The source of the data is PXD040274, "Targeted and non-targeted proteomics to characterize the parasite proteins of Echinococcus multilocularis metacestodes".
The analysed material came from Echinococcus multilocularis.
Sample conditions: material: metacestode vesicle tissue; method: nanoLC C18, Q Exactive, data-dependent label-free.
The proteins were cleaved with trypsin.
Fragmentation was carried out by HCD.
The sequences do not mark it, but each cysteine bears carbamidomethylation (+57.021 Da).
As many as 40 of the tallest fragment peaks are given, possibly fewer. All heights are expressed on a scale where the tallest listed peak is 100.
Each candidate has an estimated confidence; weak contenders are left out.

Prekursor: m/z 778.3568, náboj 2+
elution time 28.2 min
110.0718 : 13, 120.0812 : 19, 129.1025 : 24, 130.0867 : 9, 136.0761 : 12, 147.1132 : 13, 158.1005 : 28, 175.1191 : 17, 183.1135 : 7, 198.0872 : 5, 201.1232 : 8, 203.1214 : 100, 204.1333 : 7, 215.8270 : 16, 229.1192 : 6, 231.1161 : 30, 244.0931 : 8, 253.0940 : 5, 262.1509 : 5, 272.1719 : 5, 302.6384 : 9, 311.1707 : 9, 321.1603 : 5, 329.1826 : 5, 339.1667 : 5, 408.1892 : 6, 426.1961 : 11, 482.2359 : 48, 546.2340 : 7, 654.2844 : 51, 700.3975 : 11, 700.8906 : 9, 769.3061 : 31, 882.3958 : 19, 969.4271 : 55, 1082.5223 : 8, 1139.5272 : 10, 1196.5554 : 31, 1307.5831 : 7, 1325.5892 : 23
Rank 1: MVEGGLSIDGDGYSR (near certain, 99%)
Mods: none | Precursor error: +0.4 ppm | Intensity explained: 68% | Bond coverage: 10 of 14 | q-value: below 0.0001 | Protein: Proteasomal ATPase associated factor 1 (EmuJ_001114000, A0A068YMI7) | Protein positions: 442-456 | Taxon: Echinococcus multilocularis | Measured neutral mass: 1554.699 Da
Annotated peaks: 203.1214 a(2), 969.4271 y(9), 654.2844 y(6), 482.2359 y(4), 769.3061 y(7), 1196.5554 y(12), 231.1161 b(2), 1325.5892 y(13), 882.3958 y(8), 175.1191 y(1), 136.0761 immonium Y, 1139.5272 y(11), 201.1232 internal LS, 244.0931 internal EGG, 1307.5831 y(13)-H2O, 183.1135 internal LS-H2O, 408.1892 y(3)-NH3, 229.1192 internal VE, 262.1509 y(2)